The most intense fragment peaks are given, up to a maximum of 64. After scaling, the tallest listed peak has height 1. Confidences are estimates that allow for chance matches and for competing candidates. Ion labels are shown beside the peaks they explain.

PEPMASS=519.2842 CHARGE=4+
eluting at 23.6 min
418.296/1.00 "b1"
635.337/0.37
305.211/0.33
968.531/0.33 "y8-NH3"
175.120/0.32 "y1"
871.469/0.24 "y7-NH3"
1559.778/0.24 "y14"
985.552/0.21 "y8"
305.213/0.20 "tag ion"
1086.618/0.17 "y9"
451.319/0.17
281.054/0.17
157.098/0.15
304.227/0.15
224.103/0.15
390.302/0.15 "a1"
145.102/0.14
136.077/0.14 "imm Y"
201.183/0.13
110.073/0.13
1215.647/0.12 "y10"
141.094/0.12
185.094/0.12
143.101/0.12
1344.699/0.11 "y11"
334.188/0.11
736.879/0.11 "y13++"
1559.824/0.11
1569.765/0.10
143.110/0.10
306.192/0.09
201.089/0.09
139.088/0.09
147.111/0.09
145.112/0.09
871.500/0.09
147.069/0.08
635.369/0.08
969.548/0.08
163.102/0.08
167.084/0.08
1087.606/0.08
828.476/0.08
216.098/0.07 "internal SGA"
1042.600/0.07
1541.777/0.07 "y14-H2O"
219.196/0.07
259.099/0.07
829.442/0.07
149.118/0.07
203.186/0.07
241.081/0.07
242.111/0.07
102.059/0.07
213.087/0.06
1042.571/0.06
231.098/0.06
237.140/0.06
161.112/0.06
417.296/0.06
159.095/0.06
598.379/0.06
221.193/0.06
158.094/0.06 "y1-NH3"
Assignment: [iTRAQ8plex]-LPSGAEETPPRPSLYR
Probability correct: 99%
Chemical formula: C85[13C]7H148N25[15N]O28 | Intensity explained: 42% | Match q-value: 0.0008 | From protein: Acylglycerol kinase, mitochondrial (AGK, A0ABI7YVQ5) | Location: 261-276 | Protein's organism: Felis catus | Measured neutral mass: 2073.108 Da | Residues whose order the peaks leave open: G4-A5, P9-Y15

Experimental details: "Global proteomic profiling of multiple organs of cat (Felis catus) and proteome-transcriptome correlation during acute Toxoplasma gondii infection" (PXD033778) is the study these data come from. Sample species: Felis catus. Sample conditions: time: 7 days post-infection. Peptides were generated by digestion with trypsin. Instrument used: TripleTOF 5600.